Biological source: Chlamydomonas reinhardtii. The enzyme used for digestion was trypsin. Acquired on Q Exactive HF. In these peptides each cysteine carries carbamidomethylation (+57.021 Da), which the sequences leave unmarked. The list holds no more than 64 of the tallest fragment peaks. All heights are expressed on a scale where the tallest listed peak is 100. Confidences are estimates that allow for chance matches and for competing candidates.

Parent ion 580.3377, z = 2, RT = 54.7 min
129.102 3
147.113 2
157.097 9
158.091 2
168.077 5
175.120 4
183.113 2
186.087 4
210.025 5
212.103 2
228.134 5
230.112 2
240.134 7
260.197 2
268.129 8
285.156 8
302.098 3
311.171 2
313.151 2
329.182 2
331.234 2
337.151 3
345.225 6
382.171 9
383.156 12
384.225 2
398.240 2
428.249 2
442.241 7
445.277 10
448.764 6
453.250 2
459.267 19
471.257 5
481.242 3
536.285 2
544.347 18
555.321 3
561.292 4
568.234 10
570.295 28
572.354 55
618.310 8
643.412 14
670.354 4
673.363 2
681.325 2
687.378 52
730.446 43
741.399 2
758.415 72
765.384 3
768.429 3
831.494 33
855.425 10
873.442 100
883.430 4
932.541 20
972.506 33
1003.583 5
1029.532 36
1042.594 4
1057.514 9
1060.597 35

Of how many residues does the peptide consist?
A total of 12 residues.

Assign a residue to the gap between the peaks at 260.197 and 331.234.
Difference 71.037, in line with alanine (A) (residue mass 71.037).

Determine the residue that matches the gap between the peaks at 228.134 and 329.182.
Taking the difference yields 101.048, in agreement with threonine (T), residue mass 101.048.

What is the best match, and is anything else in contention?
VGATTSVVNAIK 99%

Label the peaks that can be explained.
y1 at 147.113; y2 at 260.197; y3 at 331.234; y4 at 445.277; y5 at 544.347; y6 at 643.412; y7 at 730.446; y8 at 831.494; y9 at 932.541; y10 at 1003.583; y11 at 1060.597; b2 at 157.097; b3 at 228.134; b4 at 329.182; y4-NH3 at 428.249; y11-H2O at 1042.594; b4-H2O at 311.171; a2 at 129.102; GAT-H2O internal at 212.103; GAT internal at 230.112; VVNA internal at 384.225; VNAI internal at 398.240
Likely interfering peptide: QGVDADINGLR/2 at m/z 579.30, with y1 at 175.120; b2 at 186.087; b3 at 285.156; y3 at 345.225; y4 at 459.267; y5 at 572.354; y6 at 687.378; y7 at 758.415; y8 at 873.442; y9 at 972.506; y10 at 1029.532